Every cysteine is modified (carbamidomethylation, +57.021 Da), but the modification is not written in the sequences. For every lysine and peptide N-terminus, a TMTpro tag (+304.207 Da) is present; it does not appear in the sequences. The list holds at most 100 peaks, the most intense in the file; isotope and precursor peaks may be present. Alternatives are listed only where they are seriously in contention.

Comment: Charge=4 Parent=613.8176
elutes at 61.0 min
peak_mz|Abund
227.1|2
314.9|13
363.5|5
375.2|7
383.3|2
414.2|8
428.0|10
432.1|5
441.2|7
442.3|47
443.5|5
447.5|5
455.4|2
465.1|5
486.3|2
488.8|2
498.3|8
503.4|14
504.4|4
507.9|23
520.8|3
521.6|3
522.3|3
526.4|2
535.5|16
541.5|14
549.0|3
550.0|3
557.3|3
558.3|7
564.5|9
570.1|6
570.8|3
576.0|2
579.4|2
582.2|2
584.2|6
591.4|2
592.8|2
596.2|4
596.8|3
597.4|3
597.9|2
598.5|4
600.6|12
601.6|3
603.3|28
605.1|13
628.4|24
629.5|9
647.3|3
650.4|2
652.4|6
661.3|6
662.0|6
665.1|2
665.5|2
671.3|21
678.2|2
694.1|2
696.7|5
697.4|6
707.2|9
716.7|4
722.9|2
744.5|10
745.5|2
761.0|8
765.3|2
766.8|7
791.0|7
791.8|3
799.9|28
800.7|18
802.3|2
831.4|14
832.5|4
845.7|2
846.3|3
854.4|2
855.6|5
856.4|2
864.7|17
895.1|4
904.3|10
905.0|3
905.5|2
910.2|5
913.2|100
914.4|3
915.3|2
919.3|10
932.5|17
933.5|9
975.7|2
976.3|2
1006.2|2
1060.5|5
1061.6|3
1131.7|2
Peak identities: 503.4 y_4; 744.5 y_6; 831.4 y_7; 932.5 y_8; 1131.7 y_10; 707.2 y_13^2; 799.9 y_14^2; 864.7 y_15^2; 913.2 y_16^2; 1006.2 y_17^2; 671.3 y_17^3; 442.3 b_1; 628.4 b_2; 314.9 b_2^2; 428.0 b_4^2; 761.0 b_10^2; 507.9 b_10^3; 541.5 b_11^3; 919.3 b_13^2; 443.5 b_1 iso1; 504.4 y_4 iso1; 629.5 b_2 iso1; 745.5 y_6 iso1; 832.5 y_7 iso1; 933.5 y_8 iso1
Candidates:
#1 HWPEWGSHAQTSQIQSIR (99%)
Mods: only the fixed ones
Molecular formula: C103[13C]7H163N31[15N]2O31
Precursor error: +1.8 ppm
Matched intensity: 55%
Bond coverage: 11 of 17
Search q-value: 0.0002

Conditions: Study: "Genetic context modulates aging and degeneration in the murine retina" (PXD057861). Sample from Mus musculus. Sample conditions: material: retina; mixed conditions: nine mouse strains at 4, 12 and 18 months, both sexes, plus pooled carrier channel. The sample was digested using trypsin. How were the spectra acquired? On Orbitrap Eclipse, using CID. Fragment masses are of low resolution, good to about 0.5 m/z.